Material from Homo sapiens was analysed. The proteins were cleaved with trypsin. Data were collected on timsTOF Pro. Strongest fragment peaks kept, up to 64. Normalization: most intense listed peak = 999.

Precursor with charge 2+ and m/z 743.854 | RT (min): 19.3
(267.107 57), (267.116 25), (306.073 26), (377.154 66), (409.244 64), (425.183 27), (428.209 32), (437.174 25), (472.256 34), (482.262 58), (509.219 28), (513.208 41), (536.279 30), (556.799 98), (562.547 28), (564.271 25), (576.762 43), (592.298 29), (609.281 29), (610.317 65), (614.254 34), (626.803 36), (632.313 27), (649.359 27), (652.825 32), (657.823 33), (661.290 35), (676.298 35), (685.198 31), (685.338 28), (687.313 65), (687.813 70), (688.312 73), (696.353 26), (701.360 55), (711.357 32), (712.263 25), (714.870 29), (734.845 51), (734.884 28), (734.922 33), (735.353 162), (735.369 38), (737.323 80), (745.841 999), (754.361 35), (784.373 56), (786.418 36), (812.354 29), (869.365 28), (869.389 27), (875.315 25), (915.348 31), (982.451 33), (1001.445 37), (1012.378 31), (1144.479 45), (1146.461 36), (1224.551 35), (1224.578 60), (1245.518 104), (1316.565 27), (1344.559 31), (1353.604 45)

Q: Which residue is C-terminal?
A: K, lysine.

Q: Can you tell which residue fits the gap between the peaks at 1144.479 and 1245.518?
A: They sit 101.039 apart, and that matches threonine (T) (residue mass 101.048).

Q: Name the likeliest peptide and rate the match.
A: LKTEC[+71.0371]GC[+71.0371]QFTSK, 0.99

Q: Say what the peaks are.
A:
735.353 → p-NH3^2+
1245.518 → y10
688.312 → y11^2+ 2nd isotope
687.813 → y11^2+ isotope
610.317 → y5
687.313 → y11^2+
482.262 → y4
784.373 → y6
734.845 → p-H2O^2+
1144.479 → y9
576.762 → b9^2+
614.254 → y10-H2O^2+
592.298 → y5-H2O
685.338 → b6-H2O